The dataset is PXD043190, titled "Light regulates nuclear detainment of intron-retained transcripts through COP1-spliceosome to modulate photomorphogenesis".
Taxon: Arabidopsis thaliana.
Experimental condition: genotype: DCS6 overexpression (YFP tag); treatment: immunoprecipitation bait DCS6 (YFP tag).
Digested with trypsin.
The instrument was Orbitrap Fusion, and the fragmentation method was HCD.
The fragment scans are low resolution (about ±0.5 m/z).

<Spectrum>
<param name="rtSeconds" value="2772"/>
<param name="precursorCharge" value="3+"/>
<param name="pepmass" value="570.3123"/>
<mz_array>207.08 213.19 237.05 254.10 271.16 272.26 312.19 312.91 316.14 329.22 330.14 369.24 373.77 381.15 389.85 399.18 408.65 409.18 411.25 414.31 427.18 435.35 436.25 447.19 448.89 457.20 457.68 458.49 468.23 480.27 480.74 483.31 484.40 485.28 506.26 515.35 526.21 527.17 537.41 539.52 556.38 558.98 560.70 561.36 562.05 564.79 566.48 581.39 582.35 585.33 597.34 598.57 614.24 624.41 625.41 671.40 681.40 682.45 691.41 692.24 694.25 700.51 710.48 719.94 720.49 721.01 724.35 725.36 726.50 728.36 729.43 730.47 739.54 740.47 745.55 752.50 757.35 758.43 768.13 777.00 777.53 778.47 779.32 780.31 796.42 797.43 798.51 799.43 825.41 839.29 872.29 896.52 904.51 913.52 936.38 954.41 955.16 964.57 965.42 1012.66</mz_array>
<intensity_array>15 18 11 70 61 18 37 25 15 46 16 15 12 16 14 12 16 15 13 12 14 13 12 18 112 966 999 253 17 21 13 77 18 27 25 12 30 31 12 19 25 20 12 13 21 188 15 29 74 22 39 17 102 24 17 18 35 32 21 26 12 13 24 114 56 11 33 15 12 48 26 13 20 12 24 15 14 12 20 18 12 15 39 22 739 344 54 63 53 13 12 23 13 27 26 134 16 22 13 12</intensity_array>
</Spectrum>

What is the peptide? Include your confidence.
NRPDVVDPAFLRPGR 0.99

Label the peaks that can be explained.
b2-NH3 = 254.10, b2 = 271.16, y3-NH3 = 312.19, y3 = 329.22, y8-NH3++ = 448.89, y8++ = 457.68, b4 = 483.31, b4 13C = 484.40, y4 = 485.28, b10++ = 556.38, y5-NH3 = 581.39, b5 = 582.35, y11++ = 614.24, b6 = 681.40, y13++ = 719.94, y6 = 745.55, b7 = 796.42, b7 13C = 797.43, y8-NH3 = 896.52, y8 = 913.52, b9 = 964.57, b9 13C = 965.42

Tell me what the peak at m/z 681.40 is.
That's b6 at m/z 681.40, in other words the first 6 residues (NRPDVV), charge 1+.